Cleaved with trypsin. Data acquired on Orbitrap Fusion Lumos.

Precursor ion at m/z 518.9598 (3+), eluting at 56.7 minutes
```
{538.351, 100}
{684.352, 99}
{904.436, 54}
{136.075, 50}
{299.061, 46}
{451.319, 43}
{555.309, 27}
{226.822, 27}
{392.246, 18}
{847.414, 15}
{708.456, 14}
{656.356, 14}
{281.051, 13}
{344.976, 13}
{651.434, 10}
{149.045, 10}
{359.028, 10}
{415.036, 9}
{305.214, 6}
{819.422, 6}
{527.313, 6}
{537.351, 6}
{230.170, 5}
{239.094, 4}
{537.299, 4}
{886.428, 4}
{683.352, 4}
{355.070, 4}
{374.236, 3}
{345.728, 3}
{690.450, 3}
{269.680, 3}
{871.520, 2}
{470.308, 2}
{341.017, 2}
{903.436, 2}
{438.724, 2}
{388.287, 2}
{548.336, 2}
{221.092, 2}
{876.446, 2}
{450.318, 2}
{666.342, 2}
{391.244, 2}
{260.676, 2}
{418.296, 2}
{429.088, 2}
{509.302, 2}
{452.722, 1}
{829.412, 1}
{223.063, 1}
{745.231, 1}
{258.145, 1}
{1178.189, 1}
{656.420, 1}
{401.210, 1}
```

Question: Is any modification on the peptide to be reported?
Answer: Yes. Reportable: a TMTpro tag on the N-terminus and a TMTpro tag on K8.

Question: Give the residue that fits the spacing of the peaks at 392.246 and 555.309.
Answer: Taking the difference yields 163.063, in agreement with tyrosine (Y), residue mass 163.063.

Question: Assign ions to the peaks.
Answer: 451.32 -> y1, 538.35 -> y2, 269.68 -> y2^2+, 651.43 -> y3, 708.46 -> y4, 871.52 -> y5, 392.25 -> b1, 555.31 -> b2, 684.35 -> b3, 847.41 -> b4, 904.44 -> b5, 260.68 -> y2-18^2+, 690.45 -> y4-18, 345.73 -> y4-18^2+, 537.30 -> b2-18, 666.34 -> b3-18, 829.41 -> b4-18, 886.43 -> b5-18, 527.31 -> a2, 656.36 -> a3, 819.42 -> a4, 876.45 -> a5, 221.09 -> YG internal, 258.15 -> GLS internal, 136.08 -> immonium Y, 305.21 -> tag ion

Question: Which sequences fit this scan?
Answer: [TMTpro]-SYEYGLSK[TMTpro] (99%)

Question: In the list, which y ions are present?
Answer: y1, y2, y3, y4 and y5.